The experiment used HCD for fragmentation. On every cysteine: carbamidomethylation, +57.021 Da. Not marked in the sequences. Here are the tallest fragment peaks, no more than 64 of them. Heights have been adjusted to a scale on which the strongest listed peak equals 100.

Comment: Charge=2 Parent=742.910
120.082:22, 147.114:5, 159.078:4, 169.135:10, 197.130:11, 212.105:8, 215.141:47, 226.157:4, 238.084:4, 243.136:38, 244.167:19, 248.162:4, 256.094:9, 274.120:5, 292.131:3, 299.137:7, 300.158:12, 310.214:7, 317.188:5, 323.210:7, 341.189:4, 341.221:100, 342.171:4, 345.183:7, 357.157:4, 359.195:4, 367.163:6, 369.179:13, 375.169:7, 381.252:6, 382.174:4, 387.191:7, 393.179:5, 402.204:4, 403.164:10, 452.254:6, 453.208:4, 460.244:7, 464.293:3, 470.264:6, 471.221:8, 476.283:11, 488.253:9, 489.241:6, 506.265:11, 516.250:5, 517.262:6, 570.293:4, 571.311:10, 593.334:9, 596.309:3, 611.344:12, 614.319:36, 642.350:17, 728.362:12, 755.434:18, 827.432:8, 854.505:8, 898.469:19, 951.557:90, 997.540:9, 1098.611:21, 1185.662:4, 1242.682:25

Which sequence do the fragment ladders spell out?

Neutral mass 1483.805 Da (precursor m/z 742.910, 2+).

Reading from the C-terminal end, the y series starts at water plus a proton (19.018):
y1 147.114: +128.096 = K
y2 244.167: +97.053 = P
y3 341.221: +97.054 = P
y4 470.264: +129.043 = E
y5 571.311: +101.047 = T
y6 642.350: +71.039 = A
y7 755.434: +113.084 = L/I
y8 854.505: +99.071 = V
y9 951.557: +97.052 = P
y11 1185.662: +234.105 = a gap that could be A + Y, or F + S, or H + P
y12 1242.682: +57.020 = G
Mass difference, last y ion to MH+: 242.13 = a gap that could be E + L/I, or K + N

Beginning at a proton (1.007), read the b ions from the N-terminus:
b2 243.136: +242.129 = a gap that could be E + L/I, or K + N
b3 300.158: +57.022 = G
b4 387.191: +87.033 = S

Between the cleavages of b 387.191 and y 951.557, by the precursor mass: 147.07 = F

From these steps alone: <gap 242.129>GSFPVLATEPPK. Mass does not tell L from I, so L stands for either.

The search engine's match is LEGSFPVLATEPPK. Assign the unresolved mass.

LE weighs 242.127, for the gap of 242.129.
Calculated mass 1483.792 Da; observed 1483.805 Da.

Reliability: almost certain
Explained peaks:
120.082,imm(F)
147.114,y1
169.135,internal PV-CO
197.130,internal PV
215.141,a2
226.157,y2-H2O
243.136,b2
244.167,y2
274.120,internal GSF-H2O
292.131,internal GSF
300.158,b3
310.214,internal PVL
323.210,y3-H2O
341.221,y3
359.195,a4
369.179,b4-H2O
381.252,internal PVLA
387.191,b4
452.254,y4-H2O
470.264,y4
476.283,y9 2+
516.250,b5-H2O
571.311,y5
593.334,y11 2+
611.344,internal PVLATE
642.350,y6
755.434,y7
854.505,y8
951.557,y9
997.540,b10-H2O
1185.662,y11
1242.682,y12
Another precursor seems to contribute: ASASATVAVNPGPDTK, 2+, precursor 743.39. Ions: b2 159.078, y2 248.162, y4 460.244, y5 517.262, y6 614.319, y7 728.362, y8 827.432, y9 898.469